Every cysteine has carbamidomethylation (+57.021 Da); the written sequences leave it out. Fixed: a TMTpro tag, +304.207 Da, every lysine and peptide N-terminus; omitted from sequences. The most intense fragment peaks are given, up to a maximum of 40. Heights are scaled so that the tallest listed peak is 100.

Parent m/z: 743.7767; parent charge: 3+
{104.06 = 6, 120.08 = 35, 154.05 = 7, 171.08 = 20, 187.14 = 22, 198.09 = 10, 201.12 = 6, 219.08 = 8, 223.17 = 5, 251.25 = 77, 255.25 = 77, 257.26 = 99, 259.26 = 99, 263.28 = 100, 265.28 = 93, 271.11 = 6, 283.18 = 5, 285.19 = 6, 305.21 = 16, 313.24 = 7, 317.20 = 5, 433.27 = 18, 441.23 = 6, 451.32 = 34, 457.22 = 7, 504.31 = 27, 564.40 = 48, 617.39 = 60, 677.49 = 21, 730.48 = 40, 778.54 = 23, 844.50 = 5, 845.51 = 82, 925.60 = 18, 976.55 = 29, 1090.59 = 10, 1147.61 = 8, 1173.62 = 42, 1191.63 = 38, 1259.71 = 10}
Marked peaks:
451.32 y1 +K
564.40 y2 +L
677.49 y3 +L
778.54 y4 +T
925.60 y5 +F
433.27 b1 +Q
504.31 b2 +A
617.39 b3 +L
730.48 b4 +I
845.51 b5 +D
976.55 b6 +M
1090.59 b7 +N
1191.63 b8 +T
1173.62 b8-H2O
104.06 M immonium
120.08 F immonium
305.21 cleaved tag
Best hit: QALIDMNTLFTLLK
Match probability: 99%
Could also be: none in contention
Intensity explained: 44%
Bond coverage: 13 of 13
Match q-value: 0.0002

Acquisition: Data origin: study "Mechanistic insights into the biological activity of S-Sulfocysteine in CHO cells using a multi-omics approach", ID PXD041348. The sample was obtained from Cricetulus griseus. enzyme=trypsin. What were the spectra measured on? timsTOF Pro.